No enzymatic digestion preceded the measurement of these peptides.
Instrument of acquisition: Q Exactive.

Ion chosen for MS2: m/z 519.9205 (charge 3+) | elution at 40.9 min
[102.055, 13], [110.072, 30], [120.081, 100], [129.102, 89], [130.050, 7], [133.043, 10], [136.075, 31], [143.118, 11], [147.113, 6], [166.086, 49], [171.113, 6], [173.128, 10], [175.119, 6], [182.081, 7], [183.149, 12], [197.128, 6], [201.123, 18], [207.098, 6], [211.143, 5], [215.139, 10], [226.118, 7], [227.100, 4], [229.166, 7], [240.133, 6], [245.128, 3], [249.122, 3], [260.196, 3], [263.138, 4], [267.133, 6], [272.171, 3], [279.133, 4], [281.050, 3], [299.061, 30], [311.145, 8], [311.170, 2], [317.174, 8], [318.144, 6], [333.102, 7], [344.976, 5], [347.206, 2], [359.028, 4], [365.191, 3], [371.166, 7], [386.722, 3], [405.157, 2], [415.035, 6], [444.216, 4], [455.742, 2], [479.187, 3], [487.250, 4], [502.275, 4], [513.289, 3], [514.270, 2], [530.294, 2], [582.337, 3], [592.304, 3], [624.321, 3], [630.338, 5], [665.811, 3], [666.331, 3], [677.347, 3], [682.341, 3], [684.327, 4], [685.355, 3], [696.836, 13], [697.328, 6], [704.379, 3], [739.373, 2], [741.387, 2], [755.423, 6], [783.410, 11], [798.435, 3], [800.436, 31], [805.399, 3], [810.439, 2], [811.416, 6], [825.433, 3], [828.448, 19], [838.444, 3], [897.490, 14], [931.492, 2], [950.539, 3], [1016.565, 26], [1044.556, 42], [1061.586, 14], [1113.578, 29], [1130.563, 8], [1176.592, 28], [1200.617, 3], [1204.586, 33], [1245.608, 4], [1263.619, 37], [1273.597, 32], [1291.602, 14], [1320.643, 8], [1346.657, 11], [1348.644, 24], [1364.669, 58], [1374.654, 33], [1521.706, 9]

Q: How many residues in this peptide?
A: Its length is 13 residues.

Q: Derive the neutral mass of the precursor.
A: 1556.740 Da, obtained as 3 × (m/z − 1.00728).

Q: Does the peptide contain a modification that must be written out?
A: Yes, carbamidomethylation on C10.

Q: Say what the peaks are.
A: 166.086 -> y1, 267.133 -> y2, 444.216 -> b4, 800.436 -> b7, 897.490 -> b8, 1044.556 -> b9, 1204.586 -> b10, 696.836 -> b12²⁺, 249.122 -> y2-H2O, 684.327 -> y11-H2O²⁺, 783.410 -> b7-NH3, 514.270 -> b9-NH3²⁺, 1273.597 -> b11-H2O, 1374.654 -> b12-H2O, 1016.565 -> a9, 1176.592 -> a10, 405.157 -> internal PFC[Carbamidomethyl], 120.081 -> immonium F, 133.043 -> immonium C(cam)

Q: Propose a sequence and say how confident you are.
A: ATRDRTVPFC[Carbamidomethyl]STF (99%)

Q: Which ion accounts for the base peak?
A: It is immonium F at m/z 120.081: the immonium ion of phenylalanine.